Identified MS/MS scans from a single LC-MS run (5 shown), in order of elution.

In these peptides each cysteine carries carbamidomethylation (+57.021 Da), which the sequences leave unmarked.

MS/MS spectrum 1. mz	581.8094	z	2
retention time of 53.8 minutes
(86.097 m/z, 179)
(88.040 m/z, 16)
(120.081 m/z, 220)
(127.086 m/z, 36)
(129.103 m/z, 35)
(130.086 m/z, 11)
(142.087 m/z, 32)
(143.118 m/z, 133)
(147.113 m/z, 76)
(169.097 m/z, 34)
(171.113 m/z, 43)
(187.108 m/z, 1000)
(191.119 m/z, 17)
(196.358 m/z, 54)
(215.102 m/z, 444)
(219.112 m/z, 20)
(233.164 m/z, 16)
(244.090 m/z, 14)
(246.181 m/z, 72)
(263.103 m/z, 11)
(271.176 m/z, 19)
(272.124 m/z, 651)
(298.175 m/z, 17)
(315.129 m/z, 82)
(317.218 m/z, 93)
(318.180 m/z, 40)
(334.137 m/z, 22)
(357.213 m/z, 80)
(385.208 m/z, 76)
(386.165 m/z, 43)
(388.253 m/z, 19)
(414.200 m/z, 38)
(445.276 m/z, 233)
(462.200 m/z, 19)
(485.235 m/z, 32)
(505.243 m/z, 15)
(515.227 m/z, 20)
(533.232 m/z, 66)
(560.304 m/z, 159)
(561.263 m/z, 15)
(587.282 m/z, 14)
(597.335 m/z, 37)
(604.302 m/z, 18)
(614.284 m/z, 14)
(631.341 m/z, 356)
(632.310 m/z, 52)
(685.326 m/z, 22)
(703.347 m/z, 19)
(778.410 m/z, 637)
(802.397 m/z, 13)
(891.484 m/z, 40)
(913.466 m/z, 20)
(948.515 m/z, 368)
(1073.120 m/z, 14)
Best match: DVGLFADGAAVK
Estimated probability: 99%
Close rivals: -
Cleavages seen: 10 of 11
From protein: Threonine dehydratase (SMACR_07383, A0A8S8ZL54)
What each peak is:
(86.097 m/z, 179) [Imm-L/I]
(88.040 m/z, 16) [a1]
(120.081 m/z, 220) [Imm-F]
(127.086 m/z, 36) [?]
(129.103 m/z, 35) [y1-H2O]
(130.086 m/z, 11) [y1-NH3]
(142.087 m/z, 32) [?]
(143.118 m/z, 133) [int(GL-CO)]
(147.113 m/z, 76) [y1]
(169.097 m/z, 34) [?]
(171.113 m/z, 43) [int(GL)]
(187.108 m/z, 1000) [a2]
(191.119 m/z, 17) [int(FA-CO)]
(196.358 m/z, 54) [?]
(215.102 m/z, 444) [b2]
(219.112 m/z, 20) [int(FA)]
(233.164 m/z, 16) [?]
(244.090 m/z, 14) [int(ADG)]
(246.181 m/z, 72) [y2]
(263.103 m/z, 11) [?]
(271.176 m/z, 19) [?]
(272.124 m/z, 651) [b3]
(298.175 m/z, 17) [?]
(315.129 m/z, 82) [int(ADGA)]
(317.218 m/z, 93) [y3]
(318.180 m/z, 40) [int(GLF)]
(334.137 m/z, 22) [int(FAD)]
(357.213 m/z, 80) [a4]
(385.208 m/z, 76) [b4]
(386.165 m/z, 43) [?]
(388.253 m/z, 19) [y4]
(414.200 m/z, 38) [?]
(445.276 m/z, 233) [y5]
(462.200 m/z, 19) [?]
(485.235 m/z, 32) [?]
(505.243 m/z, 15) [?]
(515.227 m/z, 20) [?]
(533.232 m/z, 66) [?]
(560.304 m/z, 159) [y6]
(561.263 m/z, 15) [?]
(587.282 m/z, 14) [?]
(597.335 m/z, 37) [?]
(604.302 m/z, 18) [?]
(614.284 m/z, 14) [?]
(631.341 m/z, 356) [y7]
(632.310 m/z, 52) [?]
(685.326 m/z, 22) [?]
(703.347 m/z, 19) [?]
(778.410 m/z, 637) [y8]
(802.397 m/z, 13) [?]
(891.484 m/z, 40) [y9]
(913.466 m/z, 20) [?]
(948.515 m/z, 368) [y10]
(1073.120 m/z, 14) [?]

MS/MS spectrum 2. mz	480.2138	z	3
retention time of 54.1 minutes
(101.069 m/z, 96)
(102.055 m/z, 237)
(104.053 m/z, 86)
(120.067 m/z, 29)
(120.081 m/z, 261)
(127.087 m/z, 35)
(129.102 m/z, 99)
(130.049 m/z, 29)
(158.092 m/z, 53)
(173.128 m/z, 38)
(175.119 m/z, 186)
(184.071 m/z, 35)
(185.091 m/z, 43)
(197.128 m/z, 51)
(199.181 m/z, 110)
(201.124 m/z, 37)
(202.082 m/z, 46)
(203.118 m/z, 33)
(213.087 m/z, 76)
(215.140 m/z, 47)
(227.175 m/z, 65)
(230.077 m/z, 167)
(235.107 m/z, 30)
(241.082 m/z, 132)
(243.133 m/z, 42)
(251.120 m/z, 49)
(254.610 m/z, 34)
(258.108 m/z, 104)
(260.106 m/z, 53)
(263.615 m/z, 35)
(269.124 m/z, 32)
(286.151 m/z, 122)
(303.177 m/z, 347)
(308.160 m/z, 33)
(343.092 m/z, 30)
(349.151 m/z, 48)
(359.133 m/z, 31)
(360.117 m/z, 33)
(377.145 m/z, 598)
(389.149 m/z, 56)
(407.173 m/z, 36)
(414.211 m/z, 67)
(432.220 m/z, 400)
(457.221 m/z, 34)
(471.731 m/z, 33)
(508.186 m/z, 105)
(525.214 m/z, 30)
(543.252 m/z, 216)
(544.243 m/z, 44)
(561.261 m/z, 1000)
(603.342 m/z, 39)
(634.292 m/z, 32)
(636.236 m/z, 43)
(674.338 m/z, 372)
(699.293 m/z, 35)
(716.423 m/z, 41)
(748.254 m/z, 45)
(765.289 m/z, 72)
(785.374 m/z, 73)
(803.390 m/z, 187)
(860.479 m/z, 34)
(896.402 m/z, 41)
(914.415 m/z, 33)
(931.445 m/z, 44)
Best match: NDFMQELEEQR
Estimated probability: 99%
Close rivals: -
Cleavages seen: 9 of 10
From protein: RWD domain-containing protein (SMACR_04245, A0A8S8ZSG6)
What each peak is:
(101.069 m/z, 96) [?]
(102.055 m/z, 237) [Imm-E]
(104.053 m/z, 86) [Imm-M]
(120.067 m/z, 29) [?]
(120.081 m/z, 261) [Imm-F]
(127.087 m/z, 35) [?]
(129.102 m/z, 99) [?]
(130.049 m/z, 29) [?]
(158.092 m/z, 53) [y1-NH3]
(173.128 m/z, 38) [?]
(175.119 m/z, 186) [y1]
(184.071 m/z, 35) [?]
(185.091 m/z, 43) [?]
(197.128 m/z, 51) [?]
(199.181 m/z, 110) [?]
(201.124 m/z, 37) [?]
(202.082 m/z, 46) [a2]
(203.118 m/z, 33) [?]
(213.087 m/z, 76) [?]
(215.140 m/z, 47) [int(EL-CO)]
(227.175 m/z, 65) [?]
(230.077 m/z, 167) [b2]
(235.107 m/z, 30) [?]
(241.082 m/z, 132) [?]
(243.133 m/z, 42) [int(EL)]
(251.120 m/z, 49) [?]
(254.610 m/z, 34) [?]
(258.108 m/z, 104) [int(QE)]
(260.106 m/z, 53) [int(MQ)]
(263.615 m/z, 35) [?]
(269.124 m/z, 32) [?]
(286.151 m/z, 122) [y2-NH3]
(303.177 m/z, 347) [y2]
(308.160 m/z, 33) [?]
(343.092 m/z, 30) [?]
(349.151 m/z, 48) [a3]
(359.133 m/z, 31) [b3-H2O]
(360.117 m/z, 33) [b3-NH3]
(377.145 m/z, 598) [b3]
(389.149 m/z, 56) [int(MQE)]
(407.173 m/z, 36) [int(FMQ)]
(414.211 m/z, 67) [y3-H2O]
(432.220 m/z, 400) [y3]
(457.221 m/z, 34) [y7-H2O²⁺]
(471.731 m/z, 33) [?]
(508.186 m/z, 105) [b4]
(525.214 m/z, 30) [?]
(543.252 m/z, 216) [y4-H2O]
(544.243 m/z, 44) [?]
(561.261 m/z, 1000) [y4]
(603.342 m/z, 39) [?]
(634.292 m/z, 32) [?]
(636.236 m/z, 43) [b5]
(674.338 m/z, 372) [y5]
(699.293 m/z, 35) [?]
(716.423 m/z, 41) [?]
(748.254 m/z, 45) [b6-NH3]
(765.289 m/z, 72) [b6]
(785.374 m/z, 73) [y6-H2O]
(803.390 m/z, 187) [y6]
(860.479 m/z, 34) [?]
(896.402 m/z, 41) [?]
(914.415 m/z, 33) [y7-NH3]
(931.445 m/z, 44) [y7]

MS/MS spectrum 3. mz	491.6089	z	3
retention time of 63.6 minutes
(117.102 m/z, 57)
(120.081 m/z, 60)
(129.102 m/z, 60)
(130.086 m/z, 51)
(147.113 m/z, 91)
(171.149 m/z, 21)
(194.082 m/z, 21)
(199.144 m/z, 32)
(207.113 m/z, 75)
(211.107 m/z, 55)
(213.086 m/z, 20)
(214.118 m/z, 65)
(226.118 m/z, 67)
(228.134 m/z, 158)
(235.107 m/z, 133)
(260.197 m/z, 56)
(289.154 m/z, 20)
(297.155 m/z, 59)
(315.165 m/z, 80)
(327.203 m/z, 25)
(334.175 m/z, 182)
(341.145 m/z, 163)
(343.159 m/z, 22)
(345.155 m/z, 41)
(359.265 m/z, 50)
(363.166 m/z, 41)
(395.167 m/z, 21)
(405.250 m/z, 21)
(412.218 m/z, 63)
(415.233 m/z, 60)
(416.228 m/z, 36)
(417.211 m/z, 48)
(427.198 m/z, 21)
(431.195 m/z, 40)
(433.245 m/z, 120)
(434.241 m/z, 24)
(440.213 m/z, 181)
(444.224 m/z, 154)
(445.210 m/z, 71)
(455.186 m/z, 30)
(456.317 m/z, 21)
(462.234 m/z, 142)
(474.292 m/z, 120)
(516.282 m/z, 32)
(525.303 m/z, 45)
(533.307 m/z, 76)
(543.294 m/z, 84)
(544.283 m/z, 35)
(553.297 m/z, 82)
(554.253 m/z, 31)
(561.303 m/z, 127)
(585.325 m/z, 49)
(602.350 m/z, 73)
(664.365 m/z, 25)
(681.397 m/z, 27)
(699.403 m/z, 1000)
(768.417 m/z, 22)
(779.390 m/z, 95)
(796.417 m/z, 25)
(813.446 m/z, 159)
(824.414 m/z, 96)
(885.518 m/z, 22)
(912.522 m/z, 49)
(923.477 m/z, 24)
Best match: VQSFVVNPQDVLK
Estimated probability: 99%
Close rivals: -
Cleavages seen: 11 of 12
From protein: NmrA-like domain-containing protein (SMACR_06926, A0A8S8ZX20)
What each peak is:
(117.102 m/z, 57) [?]
(120.081 m/z, 60) [Imm-F]
(129.102 m/z, 60) [y1-H2O]
(130.086 m/z, 51) [y1-NH3]
(147.113 m/z, 91) [y1]
(171.149 m/z, 21) [int(VV-CO)]
(194.082 m/z, 21) [?]
(199.144 m/z, 32) [int(VV)]
(207.113 m/z, 75) [int(SF-CO)]
(211.107 m/z, 55) [b2-NH3]
(213.086 m/z, 20) [?]
(214.118 m/z, 65) [int(VN)]
(226.118 m/z, 67) [int(PQ)]
(228.134 m/z, 158) [b2]
(235.107 m/z, 133) [int(SF)]
(260.197 m/z, 56) [y2]
(289.154 m/z, 20) [?]
(297.155 m/z, 59) [b3-H2O]
(315.165 m/z, 80) [b3]
(327.203 m/z, 25) [?]
(334.175 m/z, 182) [int(SFV)]
(341.145 m/z, 163) [int(PQD)]
(343.159 m/z, 22) [int(QDV)]
(345.155 m/z, 41) [int(QSF-H2O)]
(359.265 m/z, 50) [y3]
(363.166 m/z, 41) [int(QSF)]
(395.167 m/z, 21) [?]
(405.250 m/z, 21) [?]
(412.218 m/z, 63) [?]
(415.233 m/z, 60) [?]
(416.228 m/z, 36) [?]
(417.211 m/z, 48) [?]
(427.198 m/z, 21) [?]
(431.195 m/z, 40) [?]
(433.245 m/z, 120) [int(SFVV)]
(434.241 m/z, 24) [a4]
(440.213 m/z, 181) [int(PQDV)]
(444.224 m/z, 154) [b4-H2O]
(445.210 m/z, 71) [b4-NH3]
(455.186 m/z, 30) [int(NPQD)]
(456.317 m/z, 21) [?]
(462.234 m/z, 142) [b4]
(474.292 m/z, 120) [y4]
(516.282 m/z, 32) [?]
(525.303 m/z, 45) [?]
(533.307 m/z, 76) [a5]
(543.294 m/z, 84) [b5-H2O]
(544.283 m/z, 35) [?]
(553.297 m/z, 82) [int(PQDVL)]
(554.253 m/z, 31) [?]
(561.303 m/z, 127) [b5]
(585.325 m/z, 49) [y5-NH3]
(602.350 m/z, 73) [y5]
(664.365 m/z, 25) [?]
(681.397 m/z, 27) [y6-H2O]
(699.403 m/z, 1000) [y6]
(768.417 m/z, 22) [?]
(779.390 m/z, 95) [?]
(796.417 m/z, 25) [y7-NH3]
(813.446 m/z, 159) [y7]
(824.414 m/z, 96) [?]
(885.518 m/z, 22) [?]
(912.522 m/z, 49) [y8]
(923.477 m/z, 24) [?]

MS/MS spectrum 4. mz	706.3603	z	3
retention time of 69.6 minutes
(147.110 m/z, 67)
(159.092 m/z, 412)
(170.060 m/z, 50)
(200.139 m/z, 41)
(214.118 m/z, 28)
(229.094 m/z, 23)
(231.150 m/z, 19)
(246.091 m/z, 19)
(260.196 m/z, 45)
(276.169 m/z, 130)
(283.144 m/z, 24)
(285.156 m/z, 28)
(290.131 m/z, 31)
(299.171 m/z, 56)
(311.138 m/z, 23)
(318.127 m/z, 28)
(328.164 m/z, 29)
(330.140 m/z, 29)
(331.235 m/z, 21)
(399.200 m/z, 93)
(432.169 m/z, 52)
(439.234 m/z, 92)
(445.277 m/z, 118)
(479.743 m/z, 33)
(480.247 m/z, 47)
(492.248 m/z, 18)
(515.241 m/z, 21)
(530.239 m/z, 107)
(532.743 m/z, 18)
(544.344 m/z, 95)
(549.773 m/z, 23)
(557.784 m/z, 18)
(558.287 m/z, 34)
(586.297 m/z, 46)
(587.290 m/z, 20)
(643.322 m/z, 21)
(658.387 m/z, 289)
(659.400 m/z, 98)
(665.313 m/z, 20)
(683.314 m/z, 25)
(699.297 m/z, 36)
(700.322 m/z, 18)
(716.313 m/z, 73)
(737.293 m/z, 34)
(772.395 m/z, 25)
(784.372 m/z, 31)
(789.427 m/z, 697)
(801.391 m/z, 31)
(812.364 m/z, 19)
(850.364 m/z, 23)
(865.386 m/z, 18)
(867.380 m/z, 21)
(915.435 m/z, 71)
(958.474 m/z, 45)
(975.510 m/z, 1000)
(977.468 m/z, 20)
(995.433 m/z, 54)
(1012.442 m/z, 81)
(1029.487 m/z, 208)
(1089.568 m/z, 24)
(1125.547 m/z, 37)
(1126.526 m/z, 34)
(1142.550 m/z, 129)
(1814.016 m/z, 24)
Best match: FKYFNTNNIWMNVNAIK
Estimated probability: 99%
Close rivals: -
Cleavages seen: 14 of 16
From protein: UTP--glucose-1-phosphate uridylyltransferase (SMACR_04810, A0A8S8ZWD4)
What each peak is:
(147.110 m/z, 67) [y1]
(159.092 m/z, 412) [Imm-W]
(170.060 m/z, 50) [?]
(200.139 m/z, 41) [?]
(214.118 m/z, 28) [int(NV)]
(229.094 m/z, 23) [int(NN)]
(231.150 m/z, 19) [?]
(246.091 m/z, 19) [int(MN)]
(260.196 m/z, 45) [y2]
(276.169 m/z, 130) [b2]
(283.144 m/z, 24) [int(YF-CO)]
(285.156 m/z, 28) [int(VNA)]
(290.131 m/z, 31) [int(WM-CO)]
(299.171 m/z, 56) [int(NAI)]
(311.138 m/z, 23) [int(YF)]
(318.127 m/z, 28) [int(WM)]
(328.164 m/z, 29) [?]
(330.140 m/z, 29) [int(NTN)]
(331.235 m/z, 21) [y3]
(399.200 m/z, 93) [int(NVNA)]
(432.169 m/z, 52) [int(WMN)]
(439.234 m/z, 92) [b3]
(445.277 m/z, 118) [y4]
(479.743 m/z, 33) [y8-NH3²⁺]
(480.247 m/z, 47) [?]
(492.248 m/z, 18) [?]
(515.241 m/z, 21) [b8²⁺]
(530.239 m/z, 107) [?]
(532.743 m/z, 18) [?]
(544.344 m/z, 95) [y5]
(549.773 m/z, 23) [?]
(557.784 m/z, 18) [?]
(558.287 m/z, 34) [?]
(586.297 m/z, 46) [b4]
(587.290 m/z, 20) [?]
(643.322 m/z, 21) [?]
(658.387 m/z, 289) [y6]
(659.400 m/z, 98) [?]
(665.313 m/z, 20) [?]
(683.314 m/z, 25) [b5-NH3]
(699.297 m/z, 36) [?]
(700.322 m/z, 18) [?]
(716.313 m/z, 73) [?]
(737.293 m/z, 34) [?]
(772.395 m/z, 25) [y7-NH3]
(784.372 m/z, 31) [b6-NH3]
(789.427 m/z, 697) [y7]
(801.391 m/z, 31) [b6]
(812.364 m/z, 19) [?]
(850.364 m/z, 23) [?]
(865.386 m/z, 18) [?]
(867.380 m/z, 21) [?]
(915.435 m/z, 71) [b7]
(958.474 m/z, 45) [y8-NH3]
(975.510 m/z, 1000) [y8]
(977.468 m/z, 20) [b16-NH3²⁺]
(995.433 m/z, 54) [?]
(1012.442 m/z, 81) [b8-NH3]
(1029.487 m/z, 208) [b8]
(1089.568 m/z, 24) [?]
(1125.547 m/z, 37) [b9-NH3]
(1126.526 m/z, 34) [?]
(1142.550 m/z, 129) [b9]
(1814.016 m/z, 24) [?]

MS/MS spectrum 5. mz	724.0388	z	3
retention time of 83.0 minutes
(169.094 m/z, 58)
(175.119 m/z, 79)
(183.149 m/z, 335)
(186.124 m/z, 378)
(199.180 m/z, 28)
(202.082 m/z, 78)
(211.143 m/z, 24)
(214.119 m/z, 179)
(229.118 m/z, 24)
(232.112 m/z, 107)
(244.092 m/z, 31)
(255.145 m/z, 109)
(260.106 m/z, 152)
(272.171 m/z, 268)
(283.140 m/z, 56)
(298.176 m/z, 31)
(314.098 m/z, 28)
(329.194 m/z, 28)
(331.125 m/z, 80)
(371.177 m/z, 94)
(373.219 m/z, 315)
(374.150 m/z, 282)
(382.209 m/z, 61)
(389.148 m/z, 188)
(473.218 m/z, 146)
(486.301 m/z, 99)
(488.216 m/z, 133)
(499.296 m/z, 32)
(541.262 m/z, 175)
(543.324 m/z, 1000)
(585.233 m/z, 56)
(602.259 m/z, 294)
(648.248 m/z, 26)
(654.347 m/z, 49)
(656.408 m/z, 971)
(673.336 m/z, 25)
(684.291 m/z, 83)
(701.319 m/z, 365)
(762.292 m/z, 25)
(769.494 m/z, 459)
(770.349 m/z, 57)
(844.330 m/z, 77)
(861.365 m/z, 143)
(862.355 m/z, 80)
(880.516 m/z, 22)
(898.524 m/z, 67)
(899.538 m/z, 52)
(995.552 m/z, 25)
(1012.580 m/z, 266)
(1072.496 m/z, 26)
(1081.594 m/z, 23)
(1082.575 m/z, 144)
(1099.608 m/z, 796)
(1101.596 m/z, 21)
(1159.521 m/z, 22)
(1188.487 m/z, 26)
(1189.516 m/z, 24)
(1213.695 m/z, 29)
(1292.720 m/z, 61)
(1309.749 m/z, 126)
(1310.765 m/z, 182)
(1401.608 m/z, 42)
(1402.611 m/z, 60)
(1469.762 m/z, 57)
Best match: NVCVEVCPISNEILGLTPR
Estimated probability: 99%
Close rivals: -
Cleavages seen: 16 of 18
From protein: Adenosine deaminase domain-containing protein (SMACR_07113, A0A8S8ZWW9)
What each peak is:
(169.094 m/z, 58) [?]
(175.119 m/z, 79) [y1]
(183.149 m/z, 335) [int(PI-CO)]
(186.124 m/z, 378) [a2]
(199.180 m/z, 28) [?]
(202.082 m/z, 78) [int(SN)]
(211.143 m/z, 24) [int(PI)]
(214.119 m/z, 179) [b2]
(229.118 m/z, 24) [int(VE)]
(232.112 m/z, 107) [int(VC-CO)]
(244.092 m/z, 31) [int(NE)]
(255.145 m/z, 109) [y2-NH3]
(260.106 m/z, 152) [int(VC)]
(272.171 m/z, 268) [y2]
(283.140 m/z, 56) [?]
(298.176 m/z, 31) [int(PIS)]
(314.098 m/z, 28) [?]
(329.194 m/z, 28) [?]
(331.125 m/z, 80) [int(SNE)]
(371.177 m/z, 94) [int(CPI)]
(373.219 m/z, 315) [y3]
(374.150 m/z, 282) [b3]
(382.209 m/z, 61) [?]
(389.148 m/z, 188) [int(CVE)]
(473.218 m/z, 146) [b4]
(486.301 m/z, 99) [y4]
(488.216 m/z, 133) [int(VCVE)]
(499.296 m/z, 32) [?]
(541.262 m/z, 175) [int(PISNE)]
(543.324 m/z, 1000) [y5]
(585.233 m/z, 56) [b5-NH3]
(602.259 m/z, 294) [b5]
(648.248 m/z, 26) [?]
(654.347 m/z, 49) [int(PISNEI)]
(656.408 m/z, 971) [y6]
(673.336 m/z, 25) [a6]
(684.291 m/z, 83) [?]
(701.319 m/z, 365) [b6]
(762.292 m/z, 25) [?]
(769.494 m/z, 459) [y7]
(770.349 m/z, 57) [?]
(844.330 m/z, 77) [b7-NH3]
(861.365 m/z, 143) [b7]
(862.355 m/z, 80) [?]
(880.516 m/z, 22) [y8-H2O]
(898.524 m/z, 67) [y8]
(899.538 m/z, 52) [?]
(995.552 m/z, 25) [y9-NH3]
(1012.580 m/z, 266) [y9]
(1072.496 m/z, 26) [?]
(1081.594 m/z, 23) [y10-H2O]
(1082.575 m/z, 144) [y10-NH3]
(1099.608 m/z, 796) [y10]
(1101.596 m/z, 21) [?]
(1159.521 m/z, 22) [?]
(1188.487 m/z, 26) [?]
(1189.516 m/z, 24) [?]
(1213.695 m/z, 29) [?]
(1292.720 m/z, 61) [y12-NH3]
(1309.749 m/z, 126) [y12]
(1310.765 m/z, 182) [?]
(1401.608 m/z, 42) [b12]
(1402.611 m/z, 60) [b12 13C]
(1469.762 m/z, 57) [y13]

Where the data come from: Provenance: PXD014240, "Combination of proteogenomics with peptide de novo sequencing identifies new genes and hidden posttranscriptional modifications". This sample is of Sordaria macrospora origin. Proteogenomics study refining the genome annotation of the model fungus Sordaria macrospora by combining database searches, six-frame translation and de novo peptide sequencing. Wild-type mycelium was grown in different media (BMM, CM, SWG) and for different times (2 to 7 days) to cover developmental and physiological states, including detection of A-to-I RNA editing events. Conditions of this sample: strain: R19027 (wild type); genotype: wild type; genome: PRJNA391581; material: mycelium; time: 7 days; medium: BMM liquid medium; method: trypsin digestion, pH 8. Protein cleavage by trypsin.